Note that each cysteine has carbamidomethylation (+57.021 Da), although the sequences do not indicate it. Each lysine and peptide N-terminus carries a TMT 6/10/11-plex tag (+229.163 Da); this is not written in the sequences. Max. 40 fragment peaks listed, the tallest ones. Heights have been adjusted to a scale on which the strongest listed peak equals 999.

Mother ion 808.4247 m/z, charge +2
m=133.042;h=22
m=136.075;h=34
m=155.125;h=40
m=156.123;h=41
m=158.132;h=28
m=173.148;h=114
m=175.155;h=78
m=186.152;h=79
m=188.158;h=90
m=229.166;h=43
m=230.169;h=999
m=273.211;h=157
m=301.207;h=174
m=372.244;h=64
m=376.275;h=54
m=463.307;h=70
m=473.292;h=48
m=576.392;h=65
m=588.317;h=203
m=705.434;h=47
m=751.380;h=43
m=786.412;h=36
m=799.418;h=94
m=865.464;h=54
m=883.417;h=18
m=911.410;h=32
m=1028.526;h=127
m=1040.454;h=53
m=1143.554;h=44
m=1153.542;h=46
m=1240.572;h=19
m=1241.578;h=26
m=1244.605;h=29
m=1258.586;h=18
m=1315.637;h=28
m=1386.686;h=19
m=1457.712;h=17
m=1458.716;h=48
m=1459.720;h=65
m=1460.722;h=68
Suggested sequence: AATDYCELSK
Match confidence: 0.99
Elemental formula: C64[13C]8H116N14[15N]2O23S
Matched intensity: 76%
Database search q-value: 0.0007
Order not fixed by the main ion series: none
Labelled peaks:
C(cam) immonium: 133.042
Y immonium: 136.075
cleaved tag: 230.169
a1: 273.211
b1: 301.207
b2: 372.244
y1: 376.275
y2: 463.307
b3: 473.292
y3: 576.392
b4: 588.317
y4: 705.434
b5: 751.380
prec-H2O 2+: 799.418
y5: 865.464
a6: 883.417
b6: 911.410
y6: 1028.526
b7: 1040.454
y7: 1143.554
b8: 1153.542
b9: 1240.572
b9 iso1: 1241.578
y8: 1244.605
y9: 1315.637

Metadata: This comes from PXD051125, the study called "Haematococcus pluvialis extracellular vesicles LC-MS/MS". Experimental condition: organism: Haematococcus pluvialis; material: extracellular vesicles from culture medium; treatment: high light (350 µmol/m2/s) and sodium acetate (45 mM) stress; extract: exosome protein extraction kit, tryptic peptides; method: TMT labelling, HPLC fractionation, LC-MS/MS. Proteolysis: trypsin.